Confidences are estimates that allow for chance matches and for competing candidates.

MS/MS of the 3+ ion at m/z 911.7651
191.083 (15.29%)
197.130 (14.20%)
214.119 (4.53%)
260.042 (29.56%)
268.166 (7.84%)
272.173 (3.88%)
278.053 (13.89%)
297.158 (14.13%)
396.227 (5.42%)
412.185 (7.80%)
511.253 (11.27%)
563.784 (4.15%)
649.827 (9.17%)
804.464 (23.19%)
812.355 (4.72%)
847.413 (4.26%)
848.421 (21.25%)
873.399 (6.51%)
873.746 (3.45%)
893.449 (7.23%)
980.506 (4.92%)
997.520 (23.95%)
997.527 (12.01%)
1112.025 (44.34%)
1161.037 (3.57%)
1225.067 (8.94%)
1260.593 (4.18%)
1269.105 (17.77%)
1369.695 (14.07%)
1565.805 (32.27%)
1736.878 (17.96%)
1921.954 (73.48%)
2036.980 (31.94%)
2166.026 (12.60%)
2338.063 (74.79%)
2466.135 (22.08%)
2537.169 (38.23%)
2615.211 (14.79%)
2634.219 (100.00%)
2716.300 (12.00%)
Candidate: VPAQDGEDGQGNPVAATEPSAEQGRPR
Probability correct: 0.99
Chemical formula: C111H177N37O44; Intensity explained: 74%; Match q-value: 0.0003; Organism: Streptomyces rimosus; Order not fixed by the main ion series: G9-Q10, G11-N12, P13-V14, A16-T17, P19-R25, P26-R27
Assigned peaks: 2634.219: y26+ | 2338.063: y23+ | 1921.954: y19+ | 1112.025: y22++ | 2537.169: y25+ | 1565.805: y15+ | 2036.980: y20+ | 997.520: y9+ | 2466.135: y24+ | 1736.878: y17+ | 197.130: b2+ | 297.158: PAQ internal | 1369.695: y13+ | 2166.026: y21+ | 511.253: b5+ | 649.827: y12++ | 1225.067: y24-NH3++ | 268.166: b3+ | 412.185: PAQD internal | 396.227: b4+ | 563.784: y10++ | 272.173: y2+ | 1161.037: y23-NH3++

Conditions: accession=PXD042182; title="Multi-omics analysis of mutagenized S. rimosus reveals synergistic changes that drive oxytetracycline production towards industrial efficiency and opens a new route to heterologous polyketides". The sample was prepared from Streptomyces rimosus subsp. rimosus. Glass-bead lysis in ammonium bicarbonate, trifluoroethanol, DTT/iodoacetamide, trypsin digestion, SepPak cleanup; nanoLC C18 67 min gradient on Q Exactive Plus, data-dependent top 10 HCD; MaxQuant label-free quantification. Sample details: material: cells. The protein sample was treated with trypsin for digestion. Fragment peaks have been charge-reduced to 1+ wherever their charge could be determined.